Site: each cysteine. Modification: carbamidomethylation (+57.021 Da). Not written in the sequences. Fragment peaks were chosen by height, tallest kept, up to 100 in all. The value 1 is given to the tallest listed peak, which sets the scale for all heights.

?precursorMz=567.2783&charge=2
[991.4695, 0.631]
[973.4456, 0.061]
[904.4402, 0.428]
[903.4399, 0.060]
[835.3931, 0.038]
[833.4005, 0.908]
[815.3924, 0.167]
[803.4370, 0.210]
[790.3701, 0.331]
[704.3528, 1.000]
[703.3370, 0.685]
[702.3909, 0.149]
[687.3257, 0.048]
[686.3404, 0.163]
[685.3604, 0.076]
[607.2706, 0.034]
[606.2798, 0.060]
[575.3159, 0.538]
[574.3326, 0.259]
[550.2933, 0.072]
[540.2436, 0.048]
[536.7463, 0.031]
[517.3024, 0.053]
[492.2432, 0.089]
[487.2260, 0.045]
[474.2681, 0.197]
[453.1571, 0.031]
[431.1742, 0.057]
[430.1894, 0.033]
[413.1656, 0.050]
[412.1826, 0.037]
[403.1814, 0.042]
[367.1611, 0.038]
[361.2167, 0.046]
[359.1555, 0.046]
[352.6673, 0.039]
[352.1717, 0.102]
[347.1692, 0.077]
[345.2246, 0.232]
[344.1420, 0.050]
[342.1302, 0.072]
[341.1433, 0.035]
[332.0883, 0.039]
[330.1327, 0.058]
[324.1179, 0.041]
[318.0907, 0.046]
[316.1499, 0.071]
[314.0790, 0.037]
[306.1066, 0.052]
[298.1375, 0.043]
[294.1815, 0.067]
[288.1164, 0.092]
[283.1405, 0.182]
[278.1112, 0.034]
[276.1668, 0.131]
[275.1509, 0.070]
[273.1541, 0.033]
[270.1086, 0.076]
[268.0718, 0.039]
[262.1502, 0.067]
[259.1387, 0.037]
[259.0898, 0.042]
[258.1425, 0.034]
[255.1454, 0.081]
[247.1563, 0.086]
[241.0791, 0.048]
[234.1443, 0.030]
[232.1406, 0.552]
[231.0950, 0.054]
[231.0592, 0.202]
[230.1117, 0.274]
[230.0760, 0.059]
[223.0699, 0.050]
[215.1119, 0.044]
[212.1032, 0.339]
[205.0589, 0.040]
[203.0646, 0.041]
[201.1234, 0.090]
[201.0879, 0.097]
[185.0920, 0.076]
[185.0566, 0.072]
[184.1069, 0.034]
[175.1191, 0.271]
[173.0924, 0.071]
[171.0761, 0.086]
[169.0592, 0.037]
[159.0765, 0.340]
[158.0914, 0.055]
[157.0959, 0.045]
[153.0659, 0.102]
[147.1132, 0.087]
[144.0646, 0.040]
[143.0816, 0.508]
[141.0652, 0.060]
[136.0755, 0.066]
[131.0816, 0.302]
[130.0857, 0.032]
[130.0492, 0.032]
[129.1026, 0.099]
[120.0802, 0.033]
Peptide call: AASAEETEIGR (confidence 0.99)
Modified residues: none; Formula: C45H76N14O20; Mass error: +5.3 ppm; Share of listed intensity explained: 58%; Cleavages seen: 9 of 10; Protein match: Acetyl-CoA hydrolase (A0A8R2AN42); Position in protein: 232-242; Protein's organism: Bombyx mori; Residues whose order the peaks leave open: none
Interpreted peaks: 175.12 [y1]; 232.14 [y2]; 345.22 [y3]; 474.27 [y4]; 575.32 [y5]; 704.35 [y6]; 833.40 [y7]; 904.44 [y8]; 991.47 [y9]; 143.08 [b2]; 230.11 [b3]; 430.19 [b5]; 158.09 [y1-NH3]; 215.11 [y2-NH3]; 686.34 [y6-H2O]; 687.33 [y6-NH3]; 815.39 [y7-H2O]; 212.10 [b3-H2O]; 283.14 [b4-H2O]; 412.18 [b5-H2O]; 131.08 [AS-CO internal]; 141.07 [AS-H2O internal]; 159.08 [AS internal]; 173.09 [AE-CO internal]; 201.09 [AE internal]; 330.13 [AEE internal]; 359.16 [ASAE internal]; 431.17 [AEET internal]

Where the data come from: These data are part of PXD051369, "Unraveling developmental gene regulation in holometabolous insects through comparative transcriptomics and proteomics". The specimen is from Bombyx mori. Sample details: material: whole animal; time: egg, freshly laid (white); stage: egg. The sample was digested using trypsin. Instrument = Orbitrap Exploris 480; fragmentation = HCD.